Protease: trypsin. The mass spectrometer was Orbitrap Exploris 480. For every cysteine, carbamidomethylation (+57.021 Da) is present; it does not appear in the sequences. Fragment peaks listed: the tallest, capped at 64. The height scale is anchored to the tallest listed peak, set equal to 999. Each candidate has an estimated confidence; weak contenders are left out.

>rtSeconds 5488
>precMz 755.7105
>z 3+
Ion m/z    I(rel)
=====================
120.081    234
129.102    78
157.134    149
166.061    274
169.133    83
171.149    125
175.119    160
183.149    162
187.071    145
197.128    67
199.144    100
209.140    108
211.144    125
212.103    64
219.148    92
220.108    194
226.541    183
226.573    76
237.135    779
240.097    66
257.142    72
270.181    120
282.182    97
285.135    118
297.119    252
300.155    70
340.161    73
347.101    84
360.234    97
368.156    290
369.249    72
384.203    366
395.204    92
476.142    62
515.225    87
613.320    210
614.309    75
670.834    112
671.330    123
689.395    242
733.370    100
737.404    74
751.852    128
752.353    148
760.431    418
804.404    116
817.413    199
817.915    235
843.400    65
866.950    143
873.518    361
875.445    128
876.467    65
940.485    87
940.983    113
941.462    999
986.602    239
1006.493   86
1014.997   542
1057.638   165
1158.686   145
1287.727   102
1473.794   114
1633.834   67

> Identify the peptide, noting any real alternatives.
EGAGAFVCGEETALLASIEGKR (near certain, 99%)

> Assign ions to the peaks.
y1 (175.119); y3 (360.234); y6 (689.395); y7 (760.431); y8 (873.518); y9 (986.602); y10 (1057.638); y11 (1158.686); y12 (1287.727); y14 (1473.794); y14(2+) (737.404); y15 (1633.834); y15(2+) (817.413); y16(2+) (866.950); y17(2+) (940.485); b2 (187.071); b3-H2O (240.097); b4-H2O (297.119); b5-H2O (368.156); b6-H2O (515.225); int. IEG (300.155); int. CGE (347.101); int. ALLA (369.249); int. CGEE (476.142); immonium F (120.081); y15(2+) 13C (817.915); y17(2+) 13C (940.983)

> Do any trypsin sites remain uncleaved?
1, after K21.